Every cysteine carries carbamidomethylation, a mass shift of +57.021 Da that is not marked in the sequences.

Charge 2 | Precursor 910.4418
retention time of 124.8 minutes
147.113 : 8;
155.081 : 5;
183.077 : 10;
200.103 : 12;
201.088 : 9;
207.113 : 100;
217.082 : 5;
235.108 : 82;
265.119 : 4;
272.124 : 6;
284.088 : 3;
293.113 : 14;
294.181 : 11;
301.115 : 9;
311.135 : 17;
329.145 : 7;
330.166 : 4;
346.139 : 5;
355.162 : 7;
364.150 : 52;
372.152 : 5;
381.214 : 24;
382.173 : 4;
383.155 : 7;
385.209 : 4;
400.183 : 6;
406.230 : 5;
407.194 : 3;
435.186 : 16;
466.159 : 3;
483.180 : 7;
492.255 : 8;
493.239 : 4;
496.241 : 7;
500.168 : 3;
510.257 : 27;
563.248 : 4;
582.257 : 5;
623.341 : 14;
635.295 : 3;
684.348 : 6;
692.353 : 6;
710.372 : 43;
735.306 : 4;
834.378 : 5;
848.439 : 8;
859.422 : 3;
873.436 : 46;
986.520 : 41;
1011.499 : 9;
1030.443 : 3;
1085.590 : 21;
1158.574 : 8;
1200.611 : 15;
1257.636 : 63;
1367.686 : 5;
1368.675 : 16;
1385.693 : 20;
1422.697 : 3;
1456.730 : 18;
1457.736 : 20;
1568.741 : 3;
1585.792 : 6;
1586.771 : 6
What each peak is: 147.113 y(1), 183.077 int(EA-H2O), 200.103 int(AQ), 201.088 int(EA), 207.113 a(2), 217.082 int(ES), 235.108 b(2), 265.119 int(YE-CO), 272.124 int(GDV), 293.113 int(YE), 294.181 y(2), 301.115 int(QGD), 311.135 int(EAQ-H2O), 329.145 int(EAQ), 330.166 int(SIE), 346.139 b(3)-H2O, 364.150 b(3), 372.152 int(AQGD), 381.214 y(3), 385.209 int(GDVL), 400.183 int(QGDV), 407.194 a(4), 435.186 b(4), 510.257 y(4), 563.248 b(5), 623.341 y(5), 684.348 y(12)-H2O++, 710.372 y(6), 873.436 y(7), 986.520 y(8), 1085.590 y(9), 1200.611 y(10), 1257.636 y(11), 1367.686 y(12)-H2O, 1368.675 y(12)-NH3, 1385.693 y(12), 1456.730 y(13), 1457.736 y(13) isotope, 1568.741 y(14)-NH3, 1585.792 y(14)
Proposed sequence: AYEAQGDVLYSIESFK, probability 0.99
Mods: none
Mass error: +0.8 ppm
Share of listed intensity explained: 86%
Bonds covered: 14 of 15
Protein: Cysteine--tRNA ligase (cysS, Q6MKR7)
Residues: 134-149
Observed mass: 1818.869 Da

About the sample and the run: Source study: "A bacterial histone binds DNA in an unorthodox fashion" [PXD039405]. Sample details: organism: Bdellovibrio bacteriovorus; material: cells; extract: whole cell extract; method: Q Exactive, HCD, 120 min gradient. Protein digestion was performed with trypsin. The experiment used HCD for fragmentation.